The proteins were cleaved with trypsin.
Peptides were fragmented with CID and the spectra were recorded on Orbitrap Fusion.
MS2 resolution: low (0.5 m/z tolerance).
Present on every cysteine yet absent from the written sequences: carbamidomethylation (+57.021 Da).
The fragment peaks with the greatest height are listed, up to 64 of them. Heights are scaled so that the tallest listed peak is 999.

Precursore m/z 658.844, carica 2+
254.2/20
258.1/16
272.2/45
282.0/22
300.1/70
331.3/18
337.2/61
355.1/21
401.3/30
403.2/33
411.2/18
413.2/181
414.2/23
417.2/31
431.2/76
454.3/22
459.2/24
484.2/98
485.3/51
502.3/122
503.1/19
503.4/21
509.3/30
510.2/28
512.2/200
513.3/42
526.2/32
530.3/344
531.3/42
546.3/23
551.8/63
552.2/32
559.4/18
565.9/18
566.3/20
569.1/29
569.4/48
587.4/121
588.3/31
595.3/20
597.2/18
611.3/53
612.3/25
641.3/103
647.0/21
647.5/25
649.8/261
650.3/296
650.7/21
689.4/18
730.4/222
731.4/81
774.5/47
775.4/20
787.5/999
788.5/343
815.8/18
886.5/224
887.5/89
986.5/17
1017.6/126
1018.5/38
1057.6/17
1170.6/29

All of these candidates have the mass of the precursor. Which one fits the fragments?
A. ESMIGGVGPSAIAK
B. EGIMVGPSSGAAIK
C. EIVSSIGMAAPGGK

Select B (EGIMVGPSSGAAIK).

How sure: confident
Peak labels:
y9: 787.5
b5: 530.3
y9 M+1: 788.5
precursor-H2O²⁺: 649.8
y10: 886.5
y8: 730.4
b5-H2O: 512.2
b4-H2O: 413.2
y11: 1017.6
a5: 502.3
b6: 587.4
y10 M+1: 887.5
y8 M+1: 731.4
b4: 431.2
b3: 300.1
b6-H2O: 569.4
a3: 272.2
b5 M+1: 531.3
y11 M+1: 1018.5
a4: 403.2
b6 M+1: 588.3
y11²⁺: 509.3
y5: 459.2
y6: 546.3
y3: 331.3
b11: 986.5
b12: 1057.6